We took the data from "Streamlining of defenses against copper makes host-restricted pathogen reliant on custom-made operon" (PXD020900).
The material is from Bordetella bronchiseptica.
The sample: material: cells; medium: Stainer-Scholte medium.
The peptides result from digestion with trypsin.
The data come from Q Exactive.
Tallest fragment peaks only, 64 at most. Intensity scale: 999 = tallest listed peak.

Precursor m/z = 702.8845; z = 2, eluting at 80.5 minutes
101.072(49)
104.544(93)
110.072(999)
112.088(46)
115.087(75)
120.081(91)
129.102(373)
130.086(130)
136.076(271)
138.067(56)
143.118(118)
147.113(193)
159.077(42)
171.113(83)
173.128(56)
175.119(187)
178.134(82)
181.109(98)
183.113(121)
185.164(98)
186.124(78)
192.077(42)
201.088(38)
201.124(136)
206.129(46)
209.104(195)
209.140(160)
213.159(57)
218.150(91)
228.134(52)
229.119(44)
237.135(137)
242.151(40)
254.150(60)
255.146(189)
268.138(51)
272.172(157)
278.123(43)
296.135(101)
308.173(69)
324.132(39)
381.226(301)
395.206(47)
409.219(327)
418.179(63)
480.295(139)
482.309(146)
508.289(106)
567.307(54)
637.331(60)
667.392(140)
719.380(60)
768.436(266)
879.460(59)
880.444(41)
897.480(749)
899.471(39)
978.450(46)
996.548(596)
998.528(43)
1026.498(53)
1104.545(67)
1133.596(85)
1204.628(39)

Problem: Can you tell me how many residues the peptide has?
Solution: The peptide is 13 residues long.

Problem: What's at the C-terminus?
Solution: Arginine (R).

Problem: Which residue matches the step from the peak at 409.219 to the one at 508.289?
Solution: The peaks are 99.070 apart, matching valine (V) with residue mass 99.068.

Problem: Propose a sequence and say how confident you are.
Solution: LSAHVETGQPLPR
Posterior probability: 0.99
Not ruled out: n/a

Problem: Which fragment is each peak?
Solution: y1+ at 175.12, y2+ at 272.17, y4+ at 482.31, y6+ at 667.39, y7+ at 768.44, y8+ at 897.48, y9+ at 996.55, b2+ at 201.12, b4+ at 409.22, b5+ at 508.29, b6+ at 637.33, b11+ at 1133.60, b11++ at 567.31, y2-NH3+ at 255.15, b2-H2O+ at 183.11, b3-H2O+ at 254.15, a2+ at 173.13, a4+ at 381.23, a5+ at 480.30, int. SA at 159.08, int. AH-CO at 181.11, int. AH at 209.10, int. HV-CO at 209.14, int. VE at 229.12, int. HV at 237.14, int. SAH-H2O at 278.12, int. SAH at 296.14, int. AHV at 308.17, int. SAHV at 395.21, imm(Q) at 101.07, imm(H) at 110.07, imm(R-NH3) at 112.09

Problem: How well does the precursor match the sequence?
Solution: The theoretical value, m/z 702.8833, yields a relative error of +1.7 ppm.